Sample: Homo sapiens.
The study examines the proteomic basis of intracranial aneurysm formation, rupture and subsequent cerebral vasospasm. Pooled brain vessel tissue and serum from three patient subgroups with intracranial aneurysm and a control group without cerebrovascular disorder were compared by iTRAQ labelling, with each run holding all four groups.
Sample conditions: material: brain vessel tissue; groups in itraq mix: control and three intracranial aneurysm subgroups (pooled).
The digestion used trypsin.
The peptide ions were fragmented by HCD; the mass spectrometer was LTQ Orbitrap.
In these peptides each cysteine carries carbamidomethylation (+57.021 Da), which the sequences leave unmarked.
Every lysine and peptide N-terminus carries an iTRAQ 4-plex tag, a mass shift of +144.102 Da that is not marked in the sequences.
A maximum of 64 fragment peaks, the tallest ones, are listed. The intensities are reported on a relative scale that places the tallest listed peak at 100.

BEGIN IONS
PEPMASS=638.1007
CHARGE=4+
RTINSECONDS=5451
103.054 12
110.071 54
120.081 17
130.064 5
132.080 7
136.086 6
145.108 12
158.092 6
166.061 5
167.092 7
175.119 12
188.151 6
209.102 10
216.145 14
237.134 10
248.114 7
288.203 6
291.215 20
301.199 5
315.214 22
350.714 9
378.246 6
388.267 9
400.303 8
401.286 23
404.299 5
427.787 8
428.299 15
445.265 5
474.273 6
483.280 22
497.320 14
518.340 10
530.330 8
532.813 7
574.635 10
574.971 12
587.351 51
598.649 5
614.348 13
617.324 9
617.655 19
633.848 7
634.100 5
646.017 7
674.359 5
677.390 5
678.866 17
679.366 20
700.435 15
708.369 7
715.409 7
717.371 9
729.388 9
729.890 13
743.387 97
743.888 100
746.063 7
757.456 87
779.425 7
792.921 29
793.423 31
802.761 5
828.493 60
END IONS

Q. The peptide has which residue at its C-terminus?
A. That is arginine (R).

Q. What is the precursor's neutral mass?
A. Taking the proton mass 1.00728 off the m/z and then multiplying by 4 gives 2548.374 Da.

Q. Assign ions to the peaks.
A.
y_1 175.119
y_2 288.203
y_3 401.286
y_4 530.330
y_5 587.351
y_6 700.435
y_7 757.456
y_8 828.493
y_9++ 483.280
y_10++ 532.813
b_1 216.145
b_2 315.214
b_3 428.299
b_6 715.409
b_10++ 614.348
b_11++ 678.866
b_12++ 743.387
b_13++ 792.921
b_14+++ 574.635
b_16+++ 617.324
y_1-NH3 158.092
y_9-H2O++ 474.273
b_4-H2O 497.320
a_1 188.151
a_3 400.303
prec-NH3++++ 633.848
internal HA 209.102
internal VH 237.134
imm H 110.071
tag ion 145.108
b_14+++ isotope 574.971
b_16+++ isotope 617.655
prec-NH3++++ isotope 634.100
b_11++ isotope 679.366
b_12++ isotope 743.888
b_13++ isotope 793.423

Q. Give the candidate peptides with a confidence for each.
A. AVLSAEQLRDEEVHAGLGELLR
How sure: 99%

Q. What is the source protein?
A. Serpin H1 (SERPINH1, P50454), residues 95 to 116.

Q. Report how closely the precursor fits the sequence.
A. The calculated m/z equals 638.1006; accordingly, the error equals +0.2 ppm.

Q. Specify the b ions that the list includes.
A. b1, b2, b3, b6, b10, b11, b12, b13, b14 and b16.

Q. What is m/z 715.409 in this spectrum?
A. That's b_6 at m/z 715.409, in other words the first 6 residues (AVLSAE), charge 1+.